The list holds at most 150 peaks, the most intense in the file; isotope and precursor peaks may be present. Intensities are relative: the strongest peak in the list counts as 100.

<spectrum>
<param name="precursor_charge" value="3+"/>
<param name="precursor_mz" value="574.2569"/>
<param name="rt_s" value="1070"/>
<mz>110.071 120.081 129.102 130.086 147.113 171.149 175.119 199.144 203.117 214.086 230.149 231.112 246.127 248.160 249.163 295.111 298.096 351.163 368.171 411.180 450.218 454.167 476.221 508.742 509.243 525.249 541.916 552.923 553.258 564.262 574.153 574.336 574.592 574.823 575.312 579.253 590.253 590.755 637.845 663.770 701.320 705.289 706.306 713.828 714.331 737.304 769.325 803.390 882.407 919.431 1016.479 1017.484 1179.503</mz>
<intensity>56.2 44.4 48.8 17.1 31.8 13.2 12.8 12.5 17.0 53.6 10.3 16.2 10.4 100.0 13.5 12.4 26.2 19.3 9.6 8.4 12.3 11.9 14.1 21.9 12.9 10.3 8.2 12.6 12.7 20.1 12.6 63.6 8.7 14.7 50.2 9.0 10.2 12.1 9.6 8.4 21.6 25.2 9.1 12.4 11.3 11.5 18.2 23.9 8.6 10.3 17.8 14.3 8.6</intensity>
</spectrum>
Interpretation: FM(ox)HC(cam)LPAFHNSDTK - confident, 99%
Modifications: oxidation on M2 and carbamidomethylation on C4
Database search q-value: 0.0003
Fragment matches: 147.11 y1 | 248.16 y2 | 450.22 y4 | 564.26 y5 | 701.32 y6 | 351.16 y6++ | 919.43 y8 | 1016.48 y9 | 508.74 y9++ | 713.83 y12++ | 476.22 y12+++ | 295.11 b2 | 705.29 b5 | 579.25 b9++ | 737.30 b12++ | 129.10 y1-H2O | 130.09 y1-NH3 | 230.15 y2-H2O | 231.11 b2-CH4SO | 368.17 b3-CH4SO | 552.92 parent-CH4SO+++ | 298.10 internal-HC(cam) | 411.18 internal-HC(cam)L | 454.17 internal-HNSD | 110.07 imm H | 120.08 imm F | 249.16 y2 M+1 | 509.24 y9++ M+1 | 553.26 parent-CH4SO+++ M+1 | 714.33 y12++ M+1 | 1017.48 y9 M+1

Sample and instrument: Experimental condition: material: biological traces on historical clothing; extract: SDS-PAGE single band, trypsin digest. The proteins underwent trypsin digestion. Spectrometer: Orbitrap Astral.